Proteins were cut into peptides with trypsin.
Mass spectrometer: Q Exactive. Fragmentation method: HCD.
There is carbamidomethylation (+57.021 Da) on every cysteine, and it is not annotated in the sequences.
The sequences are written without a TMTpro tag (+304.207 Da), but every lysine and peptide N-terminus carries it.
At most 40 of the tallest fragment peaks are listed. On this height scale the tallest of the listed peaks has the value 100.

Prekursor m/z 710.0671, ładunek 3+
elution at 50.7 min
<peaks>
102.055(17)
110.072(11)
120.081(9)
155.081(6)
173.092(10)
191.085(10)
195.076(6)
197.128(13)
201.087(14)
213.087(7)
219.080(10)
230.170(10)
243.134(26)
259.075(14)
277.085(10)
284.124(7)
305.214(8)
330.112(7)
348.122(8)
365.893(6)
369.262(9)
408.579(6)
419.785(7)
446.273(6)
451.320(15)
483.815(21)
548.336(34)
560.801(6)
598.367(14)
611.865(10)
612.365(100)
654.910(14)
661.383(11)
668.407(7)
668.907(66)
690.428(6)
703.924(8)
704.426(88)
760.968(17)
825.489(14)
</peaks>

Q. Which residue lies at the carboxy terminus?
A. That is leucine or isoleucine (L/I).

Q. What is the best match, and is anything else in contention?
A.
1. KTQEQLALEM[Oxidation]AEL (prob. 99%)

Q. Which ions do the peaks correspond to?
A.
ion	m/z
b5++	612.365
b7++	704.426
b6++	668.907
b4++	548.336
y2-H2O	243.134
b3++	483.815
b8++	760.968
immonium E	102.055
b9++	825.489
internal AE	201.087
internal EM[Oxidation]-H2O	259.075
internal EM[Oxidation]	277.085
internal M[Oxidation]A	219.080
internal M[Oxidation]A-CO	191.085
internal AE-CO	173.092
b1++	369.262
tag ion	305.214
internal EM[Oxidation]A	348.122
b2++	419.785
internal EM[Oxidation]A-H2O	330.112